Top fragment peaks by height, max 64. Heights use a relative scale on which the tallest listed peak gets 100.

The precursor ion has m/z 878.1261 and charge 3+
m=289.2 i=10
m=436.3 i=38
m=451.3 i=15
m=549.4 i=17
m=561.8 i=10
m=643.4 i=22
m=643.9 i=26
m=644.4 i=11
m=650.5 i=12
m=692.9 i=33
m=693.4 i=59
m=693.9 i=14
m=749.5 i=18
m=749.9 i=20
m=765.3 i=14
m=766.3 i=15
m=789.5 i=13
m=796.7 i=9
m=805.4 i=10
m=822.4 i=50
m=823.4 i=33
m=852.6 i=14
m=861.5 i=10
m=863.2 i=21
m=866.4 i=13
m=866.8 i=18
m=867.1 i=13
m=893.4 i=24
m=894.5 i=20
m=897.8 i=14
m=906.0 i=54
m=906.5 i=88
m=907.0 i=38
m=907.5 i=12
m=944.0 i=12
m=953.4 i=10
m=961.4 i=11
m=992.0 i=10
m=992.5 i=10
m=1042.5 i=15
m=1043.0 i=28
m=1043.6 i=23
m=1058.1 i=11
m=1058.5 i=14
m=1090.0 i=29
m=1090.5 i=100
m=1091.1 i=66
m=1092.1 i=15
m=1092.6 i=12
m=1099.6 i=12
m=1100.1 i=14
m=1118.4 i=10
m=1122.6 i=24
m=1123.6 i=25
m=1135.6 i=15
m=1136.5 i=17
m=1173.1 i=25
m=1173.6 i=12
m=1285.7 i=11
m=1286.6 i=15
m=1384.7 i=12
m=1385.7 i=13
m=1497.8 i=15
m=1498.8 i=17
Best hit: [TMTpro]-QQLDYGIYVINQAGDTIFNR (99%)
Chemical formula: C112[13C]7H183N29[15N]2O36
Calculated mass: 2631.3618 Da
Explained intensity: 37%
Cleavages seen: 12 of 19
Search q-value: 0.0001
Taxon: Homo sapiens
Observed mass: 2631.356 Da
Peak assignments: y2 = 289.2, y3 = 436.3, y4 = 549.4, y5 = 650.5, b9²⁺ = 692.9, b10²⁺ = 749.9, y6 = 765.3, b4 = 789.5, y7-NH3 = 805.4, y7 = 822.4, y7 iso1 = 823.4, b12-H2O²⁺ = 861.5, y8 = 893.4, b13²⁺ = 906.5, b15²⁺ = 992.0, b16²⁺ = 1043.0, b7 = 1122.6, y10 = 1135.6, b8 = 1285.7, b9 = 1384.7, b9 iso1 = 1385.7, b10 = 1497.8, b10 iso1 = 1498.8

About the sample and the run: The specimen is from Homo sapiens. Sample conditions: material: cultured cells; mixed conditions: mesothelioma patient-derived cell lines 7T, 8T, 13T and healthy primary control cells. Enzyme used for proteolysis: trypsin. Fragment spectra were generated by CID and measured on Orbitrap Fusion Lumos. Fragments were measured at unit resolution, so match them within 0.5 m/z.